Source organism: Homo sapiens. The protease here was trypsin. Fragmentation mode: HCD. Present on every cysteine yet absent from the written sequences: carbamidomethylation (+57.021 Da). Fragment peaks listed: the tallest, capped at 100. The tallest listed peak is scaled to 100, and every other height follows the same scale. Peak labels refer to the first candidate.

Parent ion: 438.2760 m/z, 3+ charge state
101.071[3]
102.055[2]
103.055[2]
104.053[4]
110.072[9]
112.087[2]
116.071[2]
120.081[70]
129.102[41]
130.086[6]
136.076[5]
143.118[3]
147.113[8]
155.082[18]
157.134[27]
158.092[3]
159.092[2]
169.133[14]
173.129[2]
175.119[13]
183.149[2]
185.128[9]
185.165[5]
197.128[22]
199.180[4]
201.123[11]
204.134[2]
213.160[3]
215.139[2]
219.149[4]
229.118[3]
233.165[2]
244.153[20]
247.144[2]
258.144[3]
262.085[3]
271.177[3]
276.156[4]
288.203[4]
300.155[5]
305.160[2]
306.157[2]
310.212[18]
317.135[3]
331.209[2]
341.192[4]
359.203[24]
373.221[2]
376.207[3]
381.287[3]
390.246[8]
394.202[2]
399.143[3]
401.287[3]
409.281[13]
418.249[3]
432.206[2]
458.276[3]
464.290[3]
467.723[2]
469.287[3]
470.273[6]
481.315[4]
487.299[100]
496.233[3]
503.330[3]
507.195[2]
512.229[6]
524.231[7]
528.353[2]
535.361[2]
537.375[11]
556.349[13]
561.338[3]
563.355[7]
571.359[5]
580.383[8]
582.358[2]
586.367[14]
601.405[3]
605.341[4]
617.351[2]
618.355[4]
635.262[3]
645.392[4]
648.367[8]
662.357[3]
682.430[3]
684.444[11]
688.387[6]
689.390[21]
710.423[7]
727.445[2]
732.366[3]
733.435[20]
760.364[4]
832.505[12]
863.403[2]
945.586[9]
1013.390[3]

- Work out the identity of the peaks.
  R-NH3 immonium (112.087); F immonium (120.081); y1-H2O (129.102); y1-NH3 (130.086); y1 (147.113); y4^2+ (244.153); internal PVI (310.212); internal PSR (341.192); y3-NH3 (373.221); y3 (390.246); internal PVIV (409.281); b4-NH3 (464.290); y4-H2O (469.287); y4-NH3 (470.273); b4 (481.315); y4 (487.299); internal PVIVF (556.349); b5-NH3 (563.355); y10^2+ (571.359); b5 (580.383); y5 (586.367); b6-NH3 (710.423); b6 (727.445); y6 (733.435); y7 (832.505); y8 (945.586)

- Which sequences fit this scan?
  (carb)-KPVIVFVPSRK
Probability correct: 0.99

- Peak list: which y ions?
  y1, y3, y4, y5, y6, y7, y8 and y10.

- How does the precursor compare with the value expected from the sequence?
  By calculation the m/z is 438.2748, which means an error of +2.6 ppm.

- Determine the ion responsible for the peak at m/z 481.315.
  The identity of the m/z 481.315 peak is b4: the first 4 residues (KPVI), charge 1+.

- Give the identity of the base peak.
  m/z 487.299, ion y4, the last 4 residues (PSRK), charge 1+.